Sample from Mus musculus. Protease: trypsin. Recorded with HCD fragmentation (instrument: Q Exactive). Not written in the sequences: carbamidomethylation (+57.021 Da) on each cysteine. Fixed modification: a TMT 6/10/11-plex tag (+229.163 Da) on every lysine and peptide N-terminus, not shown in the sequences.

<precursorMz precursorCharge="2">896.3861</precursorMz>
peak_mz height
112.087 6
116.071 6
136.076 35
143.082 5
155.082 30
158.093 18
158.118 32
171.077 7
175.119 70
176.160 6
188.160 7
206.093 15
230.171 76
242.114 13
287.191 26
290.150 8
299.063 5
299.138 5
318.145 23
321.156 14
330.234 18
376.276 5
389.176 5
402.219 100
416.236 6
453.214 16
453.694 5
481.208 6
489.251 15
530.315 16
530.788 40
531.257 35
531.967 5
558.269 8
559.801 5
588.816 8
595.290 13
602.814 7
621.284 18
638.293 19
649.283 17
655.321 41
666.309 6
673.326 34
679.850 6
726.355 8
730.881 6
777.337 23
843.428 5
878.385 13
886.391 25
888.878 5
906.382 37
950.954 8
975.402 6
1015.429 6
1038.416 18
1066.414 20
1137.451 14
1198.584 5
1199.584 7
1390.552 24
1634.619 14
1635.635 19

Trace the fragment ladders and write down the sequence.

The precursor at m/z 896.3861 with charge 2+ has a neutral mass of 1790.758 Da.

y ladder, read from the C-terminal end, beginning with water plus a proton (19.018):
y1 175.119: +156.101 = R
y? 558.269: +383.150 = a stretch of undetermined residues
y? 655.321: +97.052 = P
y? 726.355: +71.034 = A
y? 886.391: +160.036 = C(+57.02)
y? 1015.429: +129.038 = E
y? 1390.552: +375.123 = a stretch of undetermined residues
MH+ - last y ion: 401.21 = a gap that may be D + G, after taking off the terminal +229.16 (this step gives no order)

The b-ion series, read from the N-terminus, with a start of 1.007 (one proton):
b1 287.191: +286.184 = G with the terminal +229.16
b2 402.219: +115.028 = D
b3 489.251: +87.032 = S
b4 649.283: +160.032 = C(+57.02)
b5 777.337: +128.054 = Q
b6 906.382: +129.045 = E
b7 1066.414: +160.032 = C(+57.02)
b8 1137.451: +71.037 = A

What the steps support is GDSCQECAP[gap 383.150]R; they leave the rest open.

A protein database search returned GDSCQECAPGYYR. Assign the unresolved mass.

Gap 383.150 -> GYY (383.148)
The whole peptide comes to 1790.756 Da, against 1790.758 measured.

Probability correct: 0.99
Interpreted peaks: 402.219: b2; 230.171: intact tag; 175.119: y1; 655.321: y5; 906.382: b6; 136.076: Imm-Y; 155.082: int(PG); 287.191: b1; 886.391: y7; 1390.552: y11; 777.337: b5; 318.145: int(PGY); 1066.414: b7; 638.293: y5-NH3; 621.284: a4; 1038.416: a7; 158.093: y1-NH3; 649.283: b4; 489.251: b3; 321.156: y2-NH3; 1137.451: b8; 878.385: a6; 558.269: y4; 726.355: y6; 1015.429: y8; 112.087: Imm-R-NH3; 481.208: int(PGYY)